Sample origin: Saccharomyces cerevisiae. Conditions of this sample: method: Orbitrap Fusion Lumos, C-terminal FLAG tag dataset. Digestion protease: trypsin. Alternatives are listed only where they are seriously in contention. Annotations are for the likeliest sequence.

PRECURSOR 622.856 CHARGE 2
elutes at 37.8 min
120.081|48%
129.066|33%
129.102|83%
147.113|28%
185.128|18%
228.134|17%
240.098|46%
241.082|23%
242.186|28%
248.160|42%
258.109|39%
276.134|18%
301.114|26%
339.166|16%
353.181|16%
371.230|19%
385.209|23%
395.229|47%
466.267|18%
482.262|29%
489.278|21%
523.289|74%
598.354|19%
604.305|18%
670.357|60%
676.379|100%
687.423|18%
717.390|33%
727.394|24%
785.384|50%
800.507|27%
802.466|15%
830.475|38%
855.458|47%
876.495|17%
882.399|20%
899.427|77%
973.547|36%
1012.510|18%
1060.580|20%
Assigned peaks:
ion	m/z
b2	185.128
y5	676.379
y7	876.495
y8	973.547
y9	1060.580
Peptide: IASPSIPQYLR (confident, 99%)
PTMs: none; Chemical formula: C57H93N15O16; Backbone bonds with an ion: 4 of 10; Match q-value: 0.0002; Protein match: Transcriptional regulatory protein GAT1 (GAT1, P43574); Location: 416-426; Protein's organism: Saccharomyces cerevisiae; Measured neutral mass: 1243.697 Da